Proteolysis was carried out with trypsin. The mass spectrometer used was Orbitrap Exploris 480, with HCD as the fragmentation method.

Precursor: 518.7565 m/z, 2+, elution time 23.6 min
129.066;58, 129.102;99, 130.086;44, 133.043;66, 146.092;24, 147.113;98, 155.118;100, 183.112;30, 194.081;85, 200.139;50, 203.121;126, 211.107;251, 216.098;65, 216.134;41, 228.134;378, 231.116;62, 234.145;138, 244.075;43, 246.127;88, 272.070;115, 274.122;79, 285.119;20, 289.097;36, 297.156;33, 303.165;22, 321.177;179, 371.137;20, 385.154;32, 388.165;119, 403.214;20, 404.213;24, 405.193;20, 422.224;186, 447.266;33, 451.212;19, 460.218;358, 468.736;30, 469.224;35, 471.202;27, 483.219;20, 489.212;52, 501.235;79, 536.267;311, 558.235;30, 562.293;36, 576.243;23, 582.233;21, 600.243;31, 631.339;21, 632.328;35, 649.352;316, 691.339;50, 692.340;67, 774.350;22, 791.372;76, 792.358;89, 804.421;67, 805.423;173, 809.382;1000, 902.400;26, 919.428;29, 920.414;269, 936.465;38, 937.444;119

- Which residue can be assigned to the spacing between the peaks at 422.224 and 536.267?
  gap=114.043; residue=asparagine (N); residue mass=114.043

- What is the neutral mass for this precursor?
  1035.498 Da, from (m/z − 1.00728) × 2.

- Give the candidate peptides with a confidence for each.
  VQC(cam)LNTSSK - 0.99

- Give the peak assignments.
  129.102 y1-H2O, 130.086 y1-NH3, 133.043 Imm-C(cam), 147.113 y1, 200.139 a2, 211.107 b2-NH3, 216.098 internal NT, 216.134 y2-H2O, 228.134 b2, 234.145 y2, 246.127 internal C(cam)L-CO, 274.122 internal C(cam)L, 289.097 internal QC(cam), 303.165 y3-H2O, 321.177 y3, 371.137 b3-NH3, 388.165 b3, 404.213 y4-H2O, 405.193 y7++, 422.224 y4, 460.218 y8-H2O++, 469.224 y8++, 489.212 internal C(cam)LNT, 536.267 y5, 631.339 y6-H2O, 632.328 y6-NH3, 649.352 y6, 791.372 y7-H2O, 792.358 y7-NH3, 809.382 y7, 919.428 y8-H2O, 920.414 y8-NH3, 937.444 y8

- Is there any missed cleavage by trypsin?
  Missed sites: 0.

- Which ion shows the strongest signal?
  Identity of m/z 809.382: y7 - the last 7 residues (CLNTSSK), charge 1+.